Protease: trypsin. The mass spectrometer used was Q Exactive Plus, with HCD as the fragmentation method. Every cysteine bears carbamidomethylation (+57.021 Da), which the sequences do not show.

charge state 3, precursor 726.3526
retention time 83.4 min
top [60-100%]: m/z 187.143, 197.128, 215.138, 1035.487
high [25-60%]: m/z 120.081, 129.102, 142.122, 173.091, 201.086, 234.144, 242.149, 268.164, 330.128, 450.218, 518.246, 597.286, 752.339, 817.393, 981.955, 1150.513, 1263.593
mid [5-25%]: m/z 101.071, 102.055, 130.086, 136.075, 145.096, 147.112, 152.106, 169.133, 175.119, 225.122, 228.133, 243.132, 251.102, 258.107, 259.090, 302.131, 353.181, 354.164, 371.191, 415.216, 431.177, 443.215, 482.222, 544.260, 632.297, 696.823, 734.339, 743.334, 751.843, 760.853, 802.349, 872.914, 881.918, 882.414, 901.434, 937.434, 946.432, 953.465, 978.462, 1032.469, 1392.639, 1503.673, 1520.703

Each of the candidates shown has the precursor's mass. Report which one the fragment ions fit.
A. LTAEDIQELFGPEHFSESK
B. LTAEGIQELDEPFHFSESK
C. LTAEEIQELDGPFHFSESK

Choice C (LTAEEIQELDGPFHFSESK).

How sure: near certain, 99%
Annotated peaks: 101.071 Q immonium | 102.055 E immonium | 120.081 F immonium | 129.102 y1-H2O | 130.086 y1-NH3 | 147.112 y1 | 173.091 y3-H2O++ | 187.143 a2 | 197.128 b2-H2O | 201.086 AE internal | 215.138 b2 | 225.122 EI-H2O internal | 234.144 y2 | 242.149 IQ internal | 243.132 EI internal | 258.107 QE internal | 259.090 EE internal | 268.164 b3-H2O | 302.131 TAE internal | 330.128 AEE internal | 353.181 EIQ-H2O internal | 371.191 EIQ internal | 415.216 b4 | 431.177 TAEE internal | 443.215 AEEI internal | 450.218 y4 | 518.246 y9++ | 544.260 b5 | 597.286 y5 | 632.297 y11++ | 696.823 y12++ | 734.339 y6 | 751.843 y13-H2O++ | 752.339 y13-NH3++ | 760.853 y13++ | 817.393 y14++ | 872.914 y15-H2O++ | 881.918 y15++ | 882.414 y15++ isotope | 937.434 y16-H2O++ | 946.432 y16++ | 978.462 y8 | 981.955 y17++ | 1032.469 y18++ | 1035.487 y9 | 1150.513 y10 | 1263.593 y11 | 1392.639 y12 | 1503.673 y13-NH3 | 1520.703 y13